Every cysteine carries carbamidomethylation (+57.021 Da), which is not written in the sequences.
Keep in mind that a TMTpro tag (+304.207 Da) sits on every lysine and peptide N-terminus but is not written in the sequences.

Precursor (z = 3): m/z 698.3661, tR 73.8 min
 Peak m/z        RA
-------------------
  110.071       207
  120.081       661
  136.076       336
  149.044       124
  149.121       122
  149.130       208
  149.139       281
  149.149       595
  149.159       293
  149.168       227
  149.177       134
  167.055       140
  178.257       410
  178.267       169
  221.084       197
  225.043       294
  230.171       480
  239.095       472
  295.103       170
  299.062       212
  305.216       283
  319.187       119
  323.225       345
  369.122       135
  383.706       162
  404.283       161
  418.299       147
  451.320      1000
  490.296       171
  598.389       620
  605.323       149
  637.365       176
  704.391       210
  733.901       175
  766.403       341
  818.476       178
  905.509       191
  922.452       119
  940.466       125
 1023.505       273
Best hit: QGFESSTFSGYFK (prob. 0.99)
PTMs: only the fixed ones | Elemental formula: C85[13C]14H143N17[15N]4O28 | Error: +0.1 ppm | Bonds covered: 8 of 12 | Protein: Gelsolin (Gsn, P13020) | Location: 148-160 | Taxon: Mus musculus | Measured neutral mass: 2092.076 Da | Termini: one end was not made by the enzyme
Fragment ions:
m/z 120.081: immonium F
m/z 136.076: immonium Y
m/z 305.216: intact tag
m/z 451.320: y(1)
m/z 490.296: b(2)
m/z 598.389: y(2)
m/z 637.365: b(3)
m/z 766.403: b(4)
m/z 818.476: y(4)
m/z 905.509: y(5)
m/z 922.452: b(6)-H2O
m/z 940.466: b(6)
m/z 1023.505: b(7)-H2O

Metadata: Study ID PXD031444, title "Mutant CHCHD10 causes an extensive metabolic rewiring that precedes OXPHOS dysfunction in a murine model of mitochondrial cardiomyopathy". Species of origin: Mus musculus. Conditions of this sample: material: heart. Digestion protease: trypsin. Spectra were acquired by HCD fragmentation; the instrument was Orbitrap Fusion Lumos.